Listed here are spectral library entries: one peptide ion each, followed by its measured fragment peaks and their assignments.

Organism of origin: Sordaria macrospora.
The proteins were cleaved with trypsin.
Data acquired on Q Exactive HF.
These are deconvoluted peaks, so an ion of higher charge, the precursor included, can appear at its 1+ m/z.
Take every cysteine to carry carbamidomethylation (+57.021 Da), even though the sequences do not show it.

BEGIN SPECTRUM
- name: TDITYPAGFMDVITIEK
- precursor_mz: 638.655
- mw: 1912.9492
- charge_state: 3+
#          mass       rel_int    annotation
===========================================
1          136.076    281        imm(Y)
2          141.103    160        int. PA-CO
3          147.113    239        y1+
4          169.098    229        int. PA
5          171.077    129
6          177.102    186
7          187.108    135        int. DV-CO
8          187.144    145        int. IT-CO
9          189.087    140        a2+
10         197.129    180        int. IT-H2O
11         201.123    114
12         203.119    116
13         215.103    135        int. DV
14         215.139    291        int. IT
15         217.083    377        b2+
16         226.119    222        int. PAG
17         227.102    162
18         233.165    111
19         237.124    169        int. TY-CO
20         242.150    200
21         247.075    171        int. MD
22         247.108    116        int. TY-H2O
23         251.122    130
24         258.146    307        y2-H2O+
25         265.119    118        int. TY
26         276.157    360        y2+
27         312.156    166        b3-H2O+
28         323.190    195
29         328.185    100        int. DVI
30         330.166    197        b3+
31         345.191    218
32         373.189    139        int. PAGF
33         389.239    260        y3+
34         411.225    246
35         413.202    458        b4-H2O+
36         429.235    112        int. DVIT
37         431.214    137        b4+
38         442.193    154
39         463.183    220
40         481.191    96
41         490.290    734        y4+
42         503.287    161
43         524.308    95
44         566.283    126        a5+
45         576.267    370        b5-H2O+
46         589.260    134
47         594.277    280        b5+
48         603.373    707        y5+
49         618.312    266
50         619.256    376        int. PAGFMD
51         645.373    580
52         660.851    116        y12++
53         702.444    419        y6+
54         716.413    141
55         731.397    127
56         732.385    122
57         801.383    156        b8-H2O+
58         817.469    999        y7+
59         948.505    578        y8+
60         1057.559   433
61         1152.600   306        y10+
62         1223.625   103        y11+
63         1321.673   134
64         1829.934   129
END SPECTRUM
Match probability: 0.99

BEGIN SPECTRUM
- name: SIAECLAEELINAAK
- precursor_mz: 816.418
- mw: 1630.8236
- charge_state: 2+
#          mass       rel_int    annotation
===========================================
1          120.081    56
2          128.107    40
3          129.102    70         y1-H2O+
4          130.087    61         y1-NH3+
5          133.044    137        imm(C(cam))
6          136.076    124
7          147.113    116        y1+
8          173.094    75         int. AE-CO
9          173.129    957        a2+
10         185.128    38         int. IA
11         186.087    68         int. NA
12         201.088    263        int. AE
13         201.124    663        b2+
14         218.150    146        y2+
15         246.127    127        int. CL-CO
16         254.150    79         b3-H2O+
17         270.109    119
18         272.069    65         int. EC-H2O
19         272.161    383        b3+
20         274.122    110        int. CL
21         284.139    44
22         289.187    164        y3+
23         290.081    120        int. EC
24         312.155    41
25         314.170    47         int. IAE
26         330.129    55         int. AEE
27         345.160    100        int. CLA
28         355.198    39
29         361.117    366        int. AEC
30         372.178    38         int. EEL
31         373.208    39         a4+
32         383.190    125        b4-H2O+
33         385.155    94
34         386.204    70         y4-NH3+
35         401.206    137        b4+
36         403.230    526        y4+
37         443.214    106        int. LAEE
38         452.210    69
39         456.188    44
40         474.202    118        int. IAEC
41         516.315    280        y5+
42         543.220    73         b5-H2O+
43         545.238    54
44         556.299    56
45         565.299    48
46         619.233    38
47         629.401    242        y6+
48         656.305    57         b6-H2O+
49         670.335    43
50         674.299    39
51         716.326    52
52         741.392    54
53         758.444    281        y7+
54         803.327    38
55         869.482    51         y8-H2O+
56         887.486    495        y8+
57         916.403    56
58         958.522    999        y9+
59         1071.607   420        y10+
60         1214.590   47
61         1231.636   440        y11+
62         1360.676   154        y12+
63         1431.717   227        y13+
64         1433.701   41
END SPECTRUM
Match probability: 0.99

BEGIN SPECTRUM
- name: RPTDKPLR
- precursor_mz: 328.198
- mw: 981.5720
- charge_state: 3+
#          mass       rel_int    annotation
===========================================
1          70.066     277        imm(P)
2          74.061     10         imm(T)
3          84.045     11
4          84.081     324        imm(K-NH3)
5          86.097     17         imm(L/I)
6          88.040     28         imm(D)
7          98.985     84
8          112.087    63         imm(R-NH3)
9          113.587    27
10         116.071    17
11         129.103    625
12         155.105    16
13         156.114    10
14         157.109    71         y1-H2O+
15         158.092    26         y1-NH3+
16         171.113    14
17         174.992    45
18         175.119    360        y1+
19         176.990    16
20         183.150    54         int. PL-CO
21         193.132    384        y3++
22         194.132    13
23         195.113    30
24         209.093    31
25         211.144    36         int. PL
26         226.119    201
27         226.165    34         a2+
28         228.171    13
29         237.135    29         b2-NH3+
30         244.129    24         int. DK
31         248.666    34         y4-NH3++
32         254.162    196        b2+
33         271.175    38         y2-NH3+
34         288.203    256        y2+
35         290.663    28         b5-H2O++
36         298.188    24
37         311.183    33
38         314.135    23         int. PTD
39         337.199    55         b3-H2O+
40         355.209    110        b3+
41         367.245    46         y3-H2O+
42         368.229    62         y3-NH3+
43         381.225    41
44         385.256    999        y3+
45         398.251    114
46         411.188    41
47         413.743    24         y7++
48         424.225    22
49         426.209    27
50         452.226    29         b4-H2O+
51         453.210    62         b4-NH3+
52         470.237    468        b4+
53         487.263    42
54         513.352    76         y4+
55         580.323    19         b5-H2O+
56         581.310    26         b5-NH3+
57         598.331    80         b5+
58         628.376    15         y5+
59         729.426    12         y6+
60         808.467    15         b7+
61         947.547    37
62         964.562    166
63         982.580    163        parent+
END SPECTRUM
Match probability: 0.99

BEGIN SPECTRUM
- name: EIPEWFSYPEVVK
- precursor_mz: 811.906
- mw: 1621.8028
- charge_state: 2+
#          mass       rel_int    annotation
===========================================
1          120.081    57         imm(F)
2          129.067    50
3          129.103    86         y1-H2O+
4          130.087    60         y1-NH3+
5          136.076    120        imm(Y)
6          147.113    125        y1+
7          159.092    200        imm(W)
8          175.120    51
9          197.129    95
10         199.108    486        int. PE-CO
11         199.181    81
12         207.114    56         int. FS-CO
13         215.140    399        a2+
14         217.108    40
15         227.103    999        int. PE
16         227.175    84
17         229.120    58         int. EV
18         233.165    42
19         235.108    66         int. FS
20         243.135    64         b2+
21         244.130    45
22         246.182    99         y2+
23         261.160    72
24         298.213    84
25         306.162    66
26         310.159    72
27         326.172    179        int. PEV
28         345.251    73         y3+
29         348.192    59
30         374.167    65
31         385.186    61
32         413.182    390        int. PEW
33         425.241    71         int. PEVV
34         459.187    58
35         491.284    38
36         532.258    83
37         558.254    45
38         560.249    95         int. PEWF
39         571.346    600        y5+
40         607.310    48
41         647.288    42         int. PEWFS
42         657.320    40
43         700.347    47
44         734.409    199        y6+
45         780.353    41
46         792.338    76
47         821.441    560        y7+
48         870.456    78
49         893.437    40
50         968.511    612        y8+
51         1024.481   63
52         1036.437   39
53         1048.534   134
54         1137.567   52         y9-NH3+
55         1154.589   646        y9+
56         1161.605   43
57         1171.559   48
58         1248.648   39
59         1283.635   156        y10+
60         1362.673   69         y11-H2O+
61         1380.687   521        y11+
62         1397.648   47
63         1499.718   73
64         1499.732   88
END SPECTRUM
Match probability: 0.99

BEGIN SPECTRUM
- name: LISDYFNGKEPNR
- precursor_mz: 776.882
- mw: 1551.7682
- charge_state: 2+
#          mass       rel_int    annotation
===========================================
1          110.072    43
2          120.081    212        imm(F)
3          129.103    100
4          136.076    38         imm(Y)
5          141.102    19
6          145.097    21
7          169.098    20
8          169.133    25
9          173.094    20
10         173.129    208
11         175.119    36         y1+
12         197.129    17
13         199.181    69         a2+
14         201.124    62
15         213.087    16
16         227.176    19         b2+
17         231.097    26
18         232.141    45
19         240.136    18
20         259.091    21
21         262.119    140
22         290.114    402
23         306.155    22
24         326.171    16
25         342.132    17
26         361.187    40
27         366.135    21
28         369.177    27
29         386.215    43         y3+
30         389.183    54
31         395.159    77
32         435.203    19
33         455.215    19
34         489.240    35
35         515.257    26         y4+
36         562.777    16         y9++
37         563.263    18
38         568.312    17
39         602.325    26
40         676.344    20
41         700.366    17         y6+
42         730.385    67
43         743.397    40
44         768.370    17         parent-NH3++
45         814.418    34         y7+
46         859.428    97
47         961.491    23         y8+
48         962.471    28
49         996.488    240
50         1031.513   25
51         1067.525   101
52         1077.511   40
53         1124.553   18         y9+
54         1145.545   26
55         1146.562   39
56         1164.577   999
57         1166.568   15
58         1239.559   17         y10+
59         1263.640   34
60         1298.646   76
61         1326.610   120        y11+
62         1439.686   18         y12+
63         1552.762   277
64         1980.028   24
END SPECTRUM
Match probability: 0.90

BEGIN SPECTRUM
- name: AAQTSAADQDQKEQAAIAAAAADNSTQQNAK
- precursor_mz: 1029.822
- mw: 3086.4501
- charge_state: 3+
#          mass       rel_int    annotation
===========================================
1          256.164    76         int. AAI
2          271.140    119        b3+
3          285.155    82         int. AAAA
4          332.194    187        y3+
5          372.189    104        b4+
6          390.236    90
7          443.228    152        y4-NH3+
8          460.253    214        y4+
9          489.303    76
10         494.230    82         y9-H2O++
11         512.247    196        b6-H2O+
12         528.280    91
13         530.261    122        b6+
14         571.286    92         y5-NH3+
15         588.315    115        y5+
16         601.295    134        b7+
17         641.363    76
18         689.365    213        y6+
19         776.388    216        y7+
20         844.386    159        b9+
21         866.467    88
22         873.405    95         y8-NH3+
23         890.434    439        y8+
24         943.416    94
25         988.438    136        y9-NH3+
26         1005.461   706        y9+
27         1012.574   227
28         1013.557   131
29         1014.446   224
30         1059.472   180        y10-NH3+
31         1068.465   85
32         1076.497   999        y10+
33         1085.488   173
34         1087.472   108        b11+
35         1130.512   174        y11-NH3+
36         1147.535   907        y11+
37         1156.527   97
38         1198.574   100
39         1201.546   154        y12-NH3+
40         1215.557   82         b12+
41         1218.571   669        y12+
42         1269.604   141
43         1273.577   88
44         1289.608   566        y13+
45         1344.611   222        b13+
46         1360.646   609        y14+
47         1415.646   85
48         1455.640   93         b14-NH3+
49         1472.664   346        b14+
50         1473.697   157
51         1525.684   252        b15-H2O+
52         1543.702   655        b15+
53         1543.717   98
54         1570.728   81
55         1596.724   328        b16-H2O+
56         1614.739   805        b16+
57         1667.767   99
58         1685.778   160
59         1709.806   93         b17-H2O+
60         1727.821   333        b17+
61         1756.816   125
62         1798.853   344        b18+
63         1870.901   106
64         2061.050   335
END SPECTRUM
Match probability: 0.99